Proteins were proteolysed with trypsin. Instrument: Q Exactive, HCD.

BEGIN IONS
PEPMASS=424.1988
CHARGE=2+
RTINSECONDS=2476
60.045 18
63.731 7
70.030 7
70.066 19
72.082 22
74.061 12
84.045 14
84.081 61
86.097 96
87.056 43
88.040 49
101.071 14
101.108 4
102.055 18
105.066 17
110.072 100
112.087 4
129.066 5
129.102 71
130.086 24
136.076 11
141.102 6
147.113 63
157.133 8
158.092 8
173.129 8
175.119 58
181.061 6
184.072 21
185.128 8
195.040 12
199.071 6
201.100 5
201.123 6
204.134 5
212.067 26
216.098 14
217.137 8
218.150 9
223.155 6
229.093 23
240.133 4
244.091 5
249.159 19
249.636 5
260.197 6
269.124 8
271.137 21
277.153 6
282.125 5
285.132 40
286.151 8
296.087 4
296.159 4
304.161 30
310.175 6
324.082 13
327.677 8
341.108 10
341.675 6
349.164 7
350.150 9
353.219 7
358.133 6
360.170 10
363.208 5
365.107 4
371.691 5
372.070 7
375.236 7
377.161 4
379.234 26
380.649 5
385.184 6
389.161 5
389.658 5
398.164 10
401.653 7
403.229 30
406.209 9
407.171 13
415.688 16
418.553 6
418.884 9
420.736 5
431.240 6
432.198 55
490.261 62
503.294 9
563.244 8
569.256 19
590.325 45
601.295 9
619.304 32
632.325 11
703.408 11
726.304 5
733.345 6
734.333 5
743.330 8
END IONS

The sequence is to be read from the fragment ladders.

The uncharged mass of the precursor at m/z 424.1988 (2+) is 846.383 Da.

From the C-terminus, the y series, with water plus one proton (19.018) as its origin:
y1 175.119: +156.101 = R
y2 304.161: +129.042 = E
y3 403.229: +99.068 = V
y4 490.261: +87.032 = S
y5 619.304: +129.043 = E
y6 733.345: +114.041 = N
Mass difference, last y ion to MH+: 114.05 = N

b ions: N-terminus first, starting mass one proton (1.007):
b2 229.093: +228.086 = a gap, perhaps M + P, or N + N
b3 358.133: +129.040 = E

Peptide matched to the spectrum: NNESVER, computed mass 846.383 Da.

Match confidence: near certain
Peak assignments:
60.05 imm. S
72.08 imm. V
84.05 imm. E-18
87.06 a1
102.06 imm. E
112.09 imm. R-17
158.09 y1-17
175.12 y1
201.10 a2
212.07 b2-17
229.09 b2
286.15 y2-18
304.16 y2
341.11 b3-17
358.13 b3
403.23 y3
415.69 precursor-17^2+
490.26 y4
601.30 y5-18
619.30 y5
733.35 y6